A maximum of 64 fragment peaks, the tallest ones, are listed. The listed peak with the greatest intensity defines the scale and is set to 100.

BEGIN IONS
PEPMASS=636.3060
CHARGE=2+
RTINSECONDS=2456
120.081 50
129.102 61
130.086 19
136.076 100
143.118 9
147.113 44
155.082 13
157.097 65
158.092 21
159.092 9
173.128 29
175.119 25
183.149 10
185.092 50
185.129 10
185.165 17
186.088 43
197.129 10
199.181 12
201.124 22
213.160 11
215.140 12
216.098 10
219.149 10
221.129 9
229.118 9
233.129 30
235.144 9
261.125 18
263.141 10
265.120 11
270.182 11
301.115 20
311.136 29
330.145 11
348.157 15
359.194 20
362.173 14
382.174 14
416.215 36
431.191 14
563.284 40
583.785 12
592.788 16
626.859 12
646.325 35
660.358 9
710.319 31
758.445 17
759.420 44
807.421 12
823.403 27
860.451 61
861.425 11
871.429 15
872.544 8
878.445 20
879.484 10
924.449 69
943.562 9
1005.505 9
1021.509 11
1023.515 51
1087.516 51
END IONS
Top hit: SPYTIM(ox)FGPDK - almost certain
Calculated monoisotopic mass: 1270.5904 Da
Mass error: +5.6 ppm
Bonds covered: 9 of 10
Observed mass: 1270.597 Da
Residues whose order the peaks leave open: P9-D10
Ion assignments:
| m/z | ion |
|---|---|
| 120.081 | imm F |
| 129.102 | y1-18 |
| 130.086 | y1-17 |
| 136.076 | imm Y |
| 147.113 | y1 |
| 155.082 | int(GP) |
| 157.097 | a2 |
| 185.092 | b2 |
| 197.129 | int(TI-18) |
| 215.140 | int(TI) |
| 233.129 | int(PY-28) |
| 261.125 | int(PY) |
| 265.120 | int(YT) |
| 330.145 | b3-18 |
| 348.157 | b3 |
| 359.194 | y3 |
| 362.173 | int(PYT) |
| 416.215 | y4 |
| 431.191 | b4-18 |
| 563.284 | y5 |
| 583.785 | y10-18(2+) |
| 592.788 | y10(2+) |
| 646.325 | y6-64 |
| 710.319 | y6 |
| 823.403 | y7 |
| 860.451 | y8-64 |
| 924.449 | y8 |
| 1023.515 | y9-64 |
| 1087.516 | y9 |

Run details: Conditions of this sample: organism: Pseudodiploria strigosa; material: coral nubbin (tissue with skeleton). Enzyme used for proteolysis: trypsin. Mass spectrometer: Orbitrap Fusion Lumos.